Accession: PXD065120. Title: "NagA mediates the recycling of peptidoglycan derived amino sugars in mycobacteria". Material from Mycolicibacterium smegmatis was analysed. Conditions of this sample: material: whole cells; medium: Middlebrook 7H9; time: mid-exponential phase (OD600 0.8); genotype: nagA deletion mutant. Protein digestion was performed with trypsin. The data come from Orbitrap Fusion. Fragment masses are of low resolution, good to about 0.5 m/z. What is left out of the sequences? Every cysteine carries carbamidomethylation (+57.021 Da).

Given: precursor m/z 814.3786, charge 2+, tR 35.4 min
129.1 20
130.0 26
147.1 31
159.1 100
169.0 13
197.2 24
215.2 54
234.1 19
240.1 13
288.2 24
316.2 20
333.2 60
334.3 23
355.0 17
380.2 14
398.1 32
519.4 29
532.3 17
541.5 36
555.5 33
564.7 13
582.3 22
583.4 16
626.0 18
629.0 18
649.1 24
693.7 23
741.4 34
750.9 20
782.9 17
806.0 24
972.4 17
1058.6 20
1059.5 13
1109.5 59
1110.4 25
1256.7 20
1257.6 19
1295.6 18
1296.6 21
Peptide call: ELEGEEREHWWK
Confidence: 99%
Mods: none
Formula: C73H102N20O23
Precursor error: -0.0 ppm
Share of listed intensity explained: 58%
Bonds covered: 6 of 11
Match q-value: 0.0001
Protein: Nitroreductase (MSMEG_2027, A0QU01)
Measured neutral mass: 1626.743 Da
Ions assigned: 129.1 y(1)-H2O | 130.0 y(1)-NH3 | 147.1 y(1) | 159.1 imm(W) | 215.2 a(2) | 316.2 y(2)-NH3 | 333.2 y(2) | 519.4 y(3) | 555.5 b(9)++ | 629.0 y(9)++ | 693.7 y(10)++ | 741.4 b(11)++ | 972.4 b(8) | 1109.5 b(9) | 1110.4 b(9) M+1 | 1256.7 y(9) | 1257.6 y(9) M+1 | 1295.6 b(10)